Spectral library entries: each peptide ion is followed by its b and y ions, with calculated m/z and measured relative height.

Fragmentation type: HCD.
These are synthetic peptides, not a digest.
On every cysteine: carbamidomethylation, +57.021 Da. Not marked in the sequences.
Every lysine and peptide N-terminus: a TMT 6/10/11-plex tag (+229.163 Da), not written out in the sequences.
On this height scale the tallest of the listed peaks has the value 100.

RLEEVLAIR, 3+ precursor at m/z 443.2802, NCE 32
- 175.119 81 y1
- 193.639 16 b1++
- 236.666 5 y4++
- 250.181 3 b2++
- 286.200 1 y5++
- 288.203 11 y2
- 314.703 31 b3++
- 359.240 49 y3
- 379.224 48 b4++
- 386.271 2 b1
- 428.758 33 b5++
- 472.324 67 y4
- 485.300 66 b6++
- 520.819 100 b7++
- 571.393 26 y5
- 577.361 14 b8++
- 700.435 13 y6
- 757.441 3 b4
- 829.478 4 y7
- 856.509 4 b5
- 942.562 4 y8
- 969.593 4 b6
- 1040.630 11 b7

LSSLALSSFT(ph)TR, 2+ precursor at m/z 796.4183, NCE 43
- 175.119 86 y1
- 276.167 55 y2
- 343.254 59 b1
- 430.286 35 b2
- 517.318 60 b3
- 630.402 66 b4
- 701.440 100 b5
- 814.524 29 b6
- 901.556 15 b7
- 988.588 5 b8

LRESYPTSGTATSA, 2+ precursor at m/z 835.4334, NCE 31
- 177.087 29 y2
- 278.135 17 y3
- 343.254 4 b1
- 349.172 4 y4
- 499.355 4 b2
- 538.801 11 b7++
- 582.317 9 b8++
- 610.827 21 b9++
- 628.398 4 b3
- 661.351 81 b10++
- 696.870 100 b11++
- 715.430 6 b4
- 747.393 82 b12++
- 790.910 41 b13++
- 792.373 25 y9
- 878.493 34 b5
- 1076.594 9 b7
- 1163.626 6 b8
- 1220.647 8 b9
- 1321.695 9 b10
- 1392.732 14 b11

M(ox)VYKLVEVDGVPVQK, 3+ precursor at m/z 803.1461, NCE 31
- 302.205 1 y3++
- 350.731 21 y4++
- 376.276 19 y1
- 377.206 2 b1
- 400.266 3 y5++
- 476.274 2 b2
- 498.801 3 b4++
- 504.334 18 y2
- 555.343 7 b5++
- 603.403 6 y3
- 604.878 13 b6++
- 669.399 20 b7++
- 700.456 100 y4
- 718.933 8 b8++
- 776.446 24 b9++
- 799.524 3 y5
- 804.957 27 b10++
- 854.491 35 b11++
- 856.545 19 y6
- 885.050 2 y12++
- 966.582 2 y13++
- 971.572 6 y7
- 1016.116 3 y14++
- 1070.641 4 y8
- 1199.683 2 y9

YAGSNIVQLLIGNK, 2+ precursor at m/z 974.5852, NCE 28
- 376.276 25 y1
- 393.234 32 b1
- 464.271 26 b2
- 490.319 18 y2
- 521.292 6 b3
- 547.340 100 y3
- 608.324 13 b4
- 660.424 46 y4
- 722.367 17 b5
- 773.508 29 y5
- 835.451 42 b6
- 886.592 20 y6
- 934.520 34 b7
- 1014.651 23 y7
- 1062.578 21 b8
- 1113.719 20 y8
- 1175.662 15 b9
- 1288.746 18 b10
- 1401.830 19 b11
- 1484.900 5 y12
- 1555.937 8 y13

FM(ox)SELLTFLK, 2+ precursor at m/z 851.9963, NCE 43
- 376.276 100 y1
- 377.239 63 b1
- 489.360 36 y2
- 524.274 5 b2
- 611.306 2 b3
- 636.428 28 y3
- 737.476 24 y4
- 740.349 8 b4
- 850.560 10 y5
- 853.433 5 b5
- 963.644 5 y6
- 966.517 2 b6
- 1067.564 1 b7
- 1092.687 4 y7
- 1179.719 3 y8

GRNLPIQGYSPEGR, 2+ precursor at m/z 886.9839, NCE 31
- 175.119 35 y1
- 232.140 100 y2
- 443.293 15 b2
- 458.236 18 y4
- 545.268 6 y5
- 557.336 11 b3
- 658.370 13 b10++
- 670.420 18 b4
- 765.353 7 y7
- 771.417 16 b12++
- 799.928 15 b13++
- 893.411 6 y8
- 1008.615 8 b7
- 1103.548 29 y10
- 1216.632 21 y11
- 1228.700 10 b9
- 1315.732 20 b10
- 1330.675 22 y12
- 1541.827 54 b12
- 1598.849 14 b13

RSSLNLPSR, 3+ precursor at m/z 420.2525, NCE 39
- 175.119 60 y1
- 180.106 12 y3++
- 193.639 14 b1++
- 237.155 7 b2++
- 262.151 12 y2
- 280.671 14 b3++
- 337.213 7 b4++
- 359.204 100 y3
- 393.727 6 y7++
- 394.235 98 b5++
- 450.777 33 b6++
- 472.288 26 y4
- 499.303 6 b7++
- 542.819 11 b8++
- 560.335 4 b3
- 586.331 28 y5
- 673.419 5 b4
- 699.415 6 y6
- 786.447 9 y7
- 787.462 28 b5
- 873.479 7 y8
- 900.546 4 b6

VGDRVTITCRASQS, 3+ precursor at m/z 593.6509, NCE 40
- 106.050 16 y1
- 234.108 12 y2
- 329.198 58 b4++
- 329.239 19 b1
- 386.260 16 b2
- 429.256 19 b6++
- 485.798 33 b7++
- 501.287 100 b3
- 536.322 33 b8++
- 616.337 23 b9++
- 639.833 74 y11++
- 708.309 26 y6
- 725.857 30 y13++
- 809.357 81 y7
- 922.441 33 y8
- 1023.489 40 y9
- 1122.557 19 y10

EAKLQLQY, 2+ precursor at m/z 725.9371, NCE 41
- 182.081 4 y1
- 310.140 2 y2
- 359.213 26 b1
- 430.250 17 b2
- 450.800 31 b4++
- 514.829 100 b5++
- 571.371 20 b6++
- 635.400 11 b7++
- 787.508 10 b3
- 900.592 5 b4
- 1021.624 2 y6
- 1028.651 7 b5
- 1092.661 2 y7

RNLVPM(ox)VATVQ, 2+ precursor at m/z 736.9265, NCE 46
- 147.076 69 y1
- 246.145 14 y2
- 386.271 23 b1
- 405.263 100 b5++
- 478.781 49 b6++
- 500.314 29 b2
- 528.315 6 b7++
- 613.398 46 b3
- 712.467 70 b4
- 809.519 9 b5
- 956.555 9 b6